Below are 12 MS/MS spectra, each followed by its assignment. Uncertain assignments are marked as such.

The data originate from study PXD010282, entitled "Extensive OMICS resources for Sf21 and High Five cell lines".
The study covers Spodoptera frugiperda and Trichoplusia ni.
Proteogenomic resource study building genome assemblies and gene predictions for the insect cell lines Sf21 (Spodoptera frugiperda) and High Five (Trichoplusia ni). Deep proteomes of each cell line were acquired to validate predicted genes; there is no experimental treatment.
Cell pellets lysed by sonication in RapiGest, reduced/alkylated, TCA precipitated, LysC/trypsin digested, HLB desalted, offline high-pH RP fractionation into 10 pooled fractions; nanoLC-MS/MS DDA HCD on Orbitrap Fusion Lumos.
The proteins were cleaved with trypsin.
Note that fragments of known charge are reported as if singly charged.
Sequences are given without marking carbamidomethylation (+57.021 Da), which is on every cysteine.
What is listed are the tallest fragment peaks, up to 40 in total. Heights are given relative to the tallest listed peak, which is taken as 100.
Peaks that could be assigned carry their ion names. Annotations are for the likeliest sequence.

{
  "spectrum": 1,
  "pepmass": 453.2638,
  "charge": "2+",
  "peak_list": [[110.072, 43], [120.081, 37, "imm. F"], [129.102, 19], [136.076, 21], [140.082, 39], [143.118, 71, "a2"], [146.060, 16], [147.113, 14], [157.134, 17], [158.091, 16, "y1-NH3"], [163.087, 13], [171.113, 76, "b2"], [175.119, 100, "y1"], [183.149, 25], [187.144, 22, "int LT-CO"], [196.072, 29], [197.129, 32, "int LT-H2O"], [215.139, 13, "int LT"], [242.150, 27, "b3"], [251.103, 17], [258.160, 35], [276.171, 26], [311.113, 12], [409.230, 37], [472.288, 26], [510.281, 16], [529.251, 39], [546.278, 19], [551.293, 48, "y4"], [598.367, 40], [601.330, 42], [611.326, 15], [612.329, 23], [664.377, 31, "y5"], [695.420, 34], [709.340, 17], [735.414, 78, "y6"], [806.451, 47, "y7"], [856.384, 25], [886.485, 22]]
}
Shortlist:
  VAALTQFR [90%]
Mods: none | Formula: C41H68N12O11 | Matched intensity: 47%

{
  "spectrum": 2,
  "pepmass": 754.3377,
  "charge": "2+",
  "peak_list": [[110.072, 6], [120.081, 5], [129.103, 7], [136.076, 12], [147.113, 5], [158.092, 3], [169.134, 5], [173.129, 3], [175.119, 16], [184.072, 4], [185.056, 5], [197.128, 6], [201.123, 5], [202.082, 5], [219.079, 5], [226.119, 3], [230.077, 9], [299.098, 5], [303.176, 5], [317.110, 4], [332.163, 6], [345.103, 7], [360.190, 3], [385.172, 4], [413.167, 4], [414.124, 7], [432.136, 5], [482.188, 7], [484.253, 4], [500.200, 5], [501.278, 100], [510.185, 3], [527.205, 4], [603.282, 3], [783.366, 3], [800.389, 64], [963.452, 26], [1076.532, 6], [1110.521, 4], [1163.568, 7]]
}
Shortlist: no peptide assigned

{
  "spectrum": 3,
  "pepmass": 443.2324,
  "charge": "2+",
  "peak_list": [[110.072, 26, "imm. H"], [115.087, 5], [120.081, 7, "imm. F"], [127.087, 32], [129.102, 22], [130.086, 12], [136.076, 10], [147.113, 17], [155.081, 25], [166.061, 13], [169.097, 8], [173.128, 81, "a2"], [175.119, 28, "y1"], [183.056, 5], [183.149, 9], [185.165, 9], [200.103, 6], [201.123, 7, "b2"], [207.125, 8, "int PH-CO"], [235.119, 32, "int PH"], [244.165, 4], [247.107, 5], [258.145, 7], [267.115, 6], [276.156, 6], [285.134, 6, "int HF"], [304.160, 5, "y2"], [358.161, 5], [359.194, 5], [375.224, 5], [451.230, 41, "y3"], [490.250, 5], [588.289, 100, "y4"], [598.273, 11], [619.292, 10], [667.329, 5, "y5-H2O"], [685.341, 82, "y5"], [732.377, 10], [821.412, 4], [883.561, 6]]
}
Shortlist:
  SLPHFER [85%]
Mods: none | Formula: C40H60N12O11 | Matched intensity: 62%

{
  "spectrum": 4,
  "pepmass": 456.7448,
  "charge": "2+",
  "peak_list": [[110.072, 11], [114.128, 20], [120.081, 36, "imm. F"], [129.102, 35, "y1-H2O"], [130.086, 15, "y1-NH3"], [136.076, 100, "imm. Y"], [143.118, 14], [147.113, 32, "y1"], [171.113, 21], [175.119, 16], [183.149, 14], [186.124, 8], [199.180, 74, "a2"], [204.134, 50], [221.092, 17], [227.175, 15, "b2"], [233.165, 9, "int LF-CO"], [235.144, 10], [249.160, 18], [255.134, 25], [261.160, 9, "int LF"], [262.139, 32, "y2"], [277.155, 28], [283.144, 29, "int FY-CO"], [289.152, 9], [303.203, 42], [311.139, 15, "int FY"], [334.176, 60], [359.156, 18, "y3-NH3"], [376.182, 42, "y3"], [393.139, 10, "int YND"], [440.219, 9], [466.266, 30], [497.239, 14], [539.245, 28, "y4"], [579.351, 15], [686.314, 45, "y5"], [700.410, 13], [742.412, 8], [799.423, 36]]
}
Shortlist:
  ILFYNDK [90%]
Mods: none | Formula: C44H65N9O12 | Matched intensity: 53%

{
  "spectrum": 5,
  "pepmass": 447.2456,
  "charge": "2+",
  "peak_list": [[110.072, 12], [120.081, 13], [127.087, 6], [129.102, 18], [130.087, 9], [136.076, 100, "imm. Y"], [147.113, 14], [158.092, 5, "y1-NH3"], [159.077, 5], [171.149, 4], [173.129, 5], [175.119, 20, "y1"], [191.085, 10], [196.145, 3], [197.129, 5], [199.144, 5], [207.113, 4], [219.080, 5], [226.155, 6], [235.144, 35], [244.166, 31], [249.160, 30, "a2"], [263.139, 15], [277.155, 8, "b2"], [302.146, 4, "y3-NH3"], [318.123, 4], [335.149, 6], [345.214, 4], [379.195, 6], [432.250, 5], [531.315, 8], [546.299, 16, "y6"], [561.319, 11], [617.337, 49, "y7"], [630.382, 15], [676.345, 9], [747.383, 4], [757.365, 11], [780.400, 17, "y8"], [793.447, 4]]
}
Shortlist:
  IYAGGLGSR [95%]
Mods: none | Formula: C39H64N12O12 | Matched intensity: 46%

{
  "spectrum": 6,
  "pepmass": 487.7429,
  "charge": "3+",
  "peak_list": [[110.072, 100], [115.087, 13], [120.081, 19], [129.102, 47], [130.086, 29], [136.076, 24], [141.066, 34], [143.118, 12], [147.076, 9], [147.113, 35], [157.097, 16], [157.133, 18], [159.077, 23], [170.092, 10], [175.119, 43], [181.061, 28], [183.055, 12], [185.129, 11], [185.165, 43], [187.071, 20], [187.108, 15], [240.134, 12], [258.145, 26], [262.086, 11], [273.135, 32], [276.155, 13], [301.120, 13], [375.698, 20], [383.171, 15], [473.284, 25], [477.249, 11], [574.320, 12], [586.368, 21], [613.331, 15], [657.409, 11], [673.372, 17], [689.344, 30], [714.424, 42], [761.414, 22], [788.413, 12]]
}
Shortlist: not identified

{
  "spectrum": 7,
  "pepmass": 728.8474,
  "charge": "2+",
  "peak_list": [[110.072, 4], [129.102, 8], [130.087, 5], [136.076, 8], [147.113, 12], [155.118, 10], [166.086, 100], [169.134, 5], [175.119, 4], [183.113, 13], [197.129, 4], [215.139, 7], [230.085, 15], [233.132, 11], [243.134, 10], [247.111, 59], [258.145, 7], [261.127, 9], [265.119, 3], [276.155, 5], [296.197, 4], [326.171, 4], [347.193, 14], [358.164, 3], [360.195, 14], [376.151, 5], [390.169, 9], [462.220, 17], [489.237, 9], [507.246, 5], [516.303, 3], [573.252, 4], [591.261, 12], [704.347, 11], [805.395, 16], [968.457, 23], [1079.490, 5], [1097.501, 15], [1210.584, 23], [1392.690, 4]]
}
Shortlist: no peptide assigned

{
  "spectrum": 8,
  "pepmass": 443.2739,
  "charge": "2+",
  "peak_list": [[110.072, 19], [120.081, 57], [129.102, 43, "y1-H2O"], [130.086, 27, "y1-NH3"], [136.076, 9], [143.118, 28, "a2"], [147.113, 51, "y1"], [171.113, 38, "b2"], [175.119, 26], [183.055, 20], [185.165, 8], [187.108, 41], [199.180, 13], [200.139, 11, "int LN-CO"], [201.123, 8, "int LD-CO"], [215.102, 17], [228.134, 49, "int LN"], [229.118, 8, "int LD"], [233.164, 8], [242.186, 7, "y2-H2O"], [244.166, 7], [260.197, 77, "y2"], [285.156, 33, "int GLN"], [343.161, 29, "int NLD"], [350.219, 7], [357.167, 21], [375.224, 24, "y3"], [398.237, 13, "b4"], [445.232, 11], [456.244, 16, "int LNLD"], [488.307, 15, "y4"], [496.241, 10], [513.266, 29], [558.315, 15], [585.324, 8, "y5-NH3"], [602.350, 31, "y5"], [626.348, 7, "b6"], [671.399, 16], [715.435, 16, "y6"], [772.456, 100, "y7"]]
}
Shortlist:
  IGLNLDIK [99%]
Mods: none | Formula: C40H72N10O12 | Matched intensity: 66%

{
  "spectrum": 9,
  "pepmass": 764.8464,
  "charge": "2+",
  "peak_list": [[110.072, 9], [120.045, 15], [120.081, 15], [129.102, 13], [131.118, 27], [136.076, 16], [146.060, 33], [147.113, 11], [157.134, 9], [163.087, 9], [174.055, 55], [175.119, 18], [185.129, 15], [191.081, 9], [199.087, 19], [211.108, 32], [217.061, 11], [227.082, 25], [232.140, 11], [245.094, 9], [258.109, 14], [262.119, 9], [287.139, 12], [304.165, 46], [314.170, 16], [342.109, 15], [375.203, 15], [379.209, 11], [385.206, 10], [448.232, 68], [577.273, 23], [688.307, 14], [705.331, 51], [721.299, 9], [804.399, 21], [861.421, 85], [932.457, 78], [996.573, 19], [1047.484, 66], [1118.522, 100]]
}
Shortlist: no reliable match

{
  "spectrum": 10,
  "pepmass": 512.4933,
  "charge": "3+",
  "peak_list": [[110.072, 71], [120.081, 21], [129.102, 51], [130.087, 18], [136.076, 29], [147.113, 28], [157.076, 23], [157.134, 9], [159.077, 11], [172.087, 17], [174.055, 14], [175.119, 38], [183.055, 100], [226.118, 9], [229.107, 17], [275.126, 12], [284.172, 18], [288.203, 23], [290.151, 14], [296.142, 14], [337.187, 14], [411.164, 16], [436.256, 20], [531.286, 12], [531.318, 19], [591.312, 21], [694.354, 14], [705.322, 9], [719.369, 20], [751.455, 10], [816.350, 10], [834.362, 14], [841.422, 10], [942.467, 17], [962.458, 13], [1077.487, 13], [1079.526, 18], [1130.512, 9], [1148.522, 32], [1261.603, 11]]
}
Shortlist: no peptide assigned

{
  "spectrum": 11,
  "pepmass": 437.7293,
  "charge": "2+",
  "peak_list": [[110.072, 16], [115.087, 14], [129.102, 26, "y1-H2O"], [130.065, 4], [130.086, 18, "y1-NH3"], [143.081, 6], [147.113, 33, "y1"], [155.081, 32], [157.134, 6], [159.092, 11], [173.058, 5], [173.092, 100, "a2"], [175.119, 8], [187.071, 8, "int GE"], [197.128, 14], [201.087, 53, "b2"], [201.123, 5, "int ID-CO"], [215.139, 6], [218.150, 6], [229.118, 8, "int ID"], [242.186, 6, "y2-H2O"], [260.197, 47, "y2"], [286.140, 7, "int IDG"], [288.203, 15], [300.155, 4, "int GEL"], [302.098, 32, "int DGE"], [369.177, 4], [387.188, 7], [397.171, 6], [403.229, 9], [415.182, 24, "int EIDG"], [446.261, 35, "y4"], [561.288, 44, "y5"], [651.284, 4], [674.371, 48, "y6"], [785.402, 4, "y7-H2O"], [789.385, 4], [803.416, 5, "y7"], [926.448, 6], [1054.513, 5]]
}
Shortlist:
  AEIDGELK [98%]
Mods: none | Formula: C37H63N9O15 | Matched intensity: 73%

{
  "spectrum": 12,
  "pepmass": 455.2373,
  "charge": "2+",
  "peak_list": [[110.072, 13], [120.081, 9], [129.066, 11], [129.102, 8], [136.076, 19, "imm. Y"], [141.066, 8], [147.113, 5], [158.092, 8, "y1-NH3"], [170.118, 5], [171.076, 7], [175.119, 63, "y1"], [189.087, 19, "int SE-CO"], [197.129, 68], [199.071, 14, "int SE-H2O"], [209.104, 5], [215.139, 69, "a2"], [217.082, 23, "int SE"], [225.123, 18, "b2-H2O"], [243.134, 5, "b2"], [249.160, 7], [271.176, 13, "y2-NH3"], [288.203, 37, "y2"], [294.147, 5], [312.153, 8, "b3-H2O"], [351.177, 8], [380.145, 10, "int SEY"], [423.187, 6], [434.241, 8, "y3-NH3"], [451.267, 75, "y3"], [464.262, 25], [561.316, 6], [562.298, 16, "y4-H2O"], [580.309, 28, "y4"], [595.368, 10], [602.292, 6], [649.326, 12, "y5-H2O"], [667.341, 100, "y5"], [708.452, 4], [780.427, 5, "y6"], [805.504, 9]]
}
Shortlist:
  ELSEYLR [98%]
Mods: none | Formula: C40H64N10O14 | Matched intensity: 71%